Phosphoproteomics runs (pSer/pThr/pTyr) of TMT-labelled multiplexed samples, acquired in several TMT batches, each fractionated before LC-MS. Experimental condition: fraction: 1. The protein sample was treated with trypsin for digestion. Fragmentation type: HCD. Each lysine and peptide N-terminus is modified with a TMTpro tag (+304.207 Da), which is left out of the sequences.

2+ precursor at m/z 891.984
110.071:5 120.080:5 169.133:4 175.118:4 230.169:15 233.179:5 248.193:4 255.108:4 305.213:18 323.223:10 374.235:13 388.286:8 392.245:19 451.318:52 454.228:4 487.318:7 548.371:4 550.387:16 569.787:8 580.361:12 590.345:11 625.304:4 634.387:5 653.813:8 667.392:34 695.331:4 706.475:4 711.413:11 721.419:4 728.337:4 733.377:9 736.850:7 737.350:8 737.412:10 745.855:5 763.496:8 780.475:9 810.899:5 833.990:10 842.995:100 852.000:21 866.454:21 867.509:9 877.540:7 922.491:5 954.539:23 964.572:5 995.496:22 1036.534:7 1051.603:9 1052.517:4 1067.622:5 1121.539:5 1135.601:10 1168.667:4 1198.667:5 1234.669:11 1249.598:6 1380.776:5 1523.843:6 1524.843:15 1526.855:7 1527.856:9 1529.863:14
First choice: S[+79.9663]LFSSNGGVVK
Conf.: 99%
Alternatives: -
Elemental formula: C64[13C]14H130N15[15N]4O25P
Share of listed intensity explained: 39%
Bond coverage: 8 of 10
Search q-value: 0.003
Neutral mass: 1781.953 Da
Order not fixed by the main ion series: S1-L2, G8-V9
Interpreted peaks: 120.080 = Imm-F, 305.213 = cleaved tag, 451.318 = y1, 487.318 = b2-H3PO4, 550.387 = y2, 634.387 = b3-H3PO4, 706.475 = y4, 721.419 = b4-H3PO4, 763.496 = y5, 842.995 = prec-H3PO4^2+, 877.540 = y6, 922.491 = b6-H3PO4, 964.572 = y7, 1036.534 = b8-H3PO4, 1051.603 = y8, 1135.601 = b9-H3PO4, 1198.667 = y9, 1234.669 = b10-H3PO4